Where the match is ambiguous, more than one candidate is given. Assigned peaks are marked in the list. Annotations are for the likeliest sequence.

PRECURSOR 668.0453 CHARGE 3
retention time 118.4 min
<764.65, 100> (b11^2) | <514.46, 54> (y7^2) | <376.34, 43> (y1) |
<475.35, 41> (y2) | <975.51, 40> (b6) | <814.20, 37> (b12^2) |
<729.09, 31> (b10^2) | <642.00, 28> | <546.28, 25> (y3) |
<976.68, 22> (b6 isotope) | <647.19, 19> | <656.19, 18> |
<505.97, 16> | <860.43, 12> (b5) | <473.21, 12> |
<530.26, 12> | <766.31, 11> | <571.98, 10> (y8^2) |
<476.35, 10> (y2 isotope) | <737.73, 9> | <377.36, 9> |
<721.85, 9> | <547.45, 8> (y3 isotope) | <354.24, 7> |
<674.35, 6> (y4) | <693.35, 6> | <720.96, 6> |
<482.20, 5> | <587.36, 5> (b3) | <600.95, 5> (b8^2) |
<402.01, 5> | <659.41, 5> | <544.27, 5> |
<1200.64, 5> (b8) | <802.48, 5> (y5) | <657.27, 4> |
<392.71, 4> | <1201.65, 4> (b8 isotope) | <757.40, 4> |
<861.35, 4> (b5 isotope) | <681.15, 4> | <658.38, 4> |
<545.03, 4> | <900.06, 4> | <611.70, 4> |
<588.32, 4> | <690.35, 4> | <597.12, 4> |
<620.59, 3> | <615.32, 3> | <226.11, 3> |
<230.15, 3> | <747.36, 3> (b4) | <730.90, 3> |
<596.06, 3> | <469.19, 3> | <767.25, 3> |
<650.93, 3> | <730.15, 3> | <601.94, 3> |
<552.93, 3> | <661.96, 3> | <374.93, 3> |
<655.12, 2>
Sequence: (tmt)-FPLC(cam)IDPQQQAVK(tmt)
Confidence: very strong
Other possibilities: -
Chemical formula: C85[13C]8H150N20[15N]2O24S
Error: +0.9 ppm
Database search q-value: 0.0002
Precursor neutral mass: 2001.114 Da
Residues the ladder does not order: F1-L3, P7-Q8

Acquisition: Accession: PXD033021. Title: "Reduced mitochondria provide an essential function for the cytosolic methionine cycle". Sample from Paratrimastix pyriformis. Recorded for this sample: material: cells; tmt channels: differential centrifugation subcellular fractions (LOPIT). Cleaved with trypsin. For these measurements the instrument was Orbitrap Fusion and fragmentation was done by CID. Fragment m/z values are accurate only to about 0.5.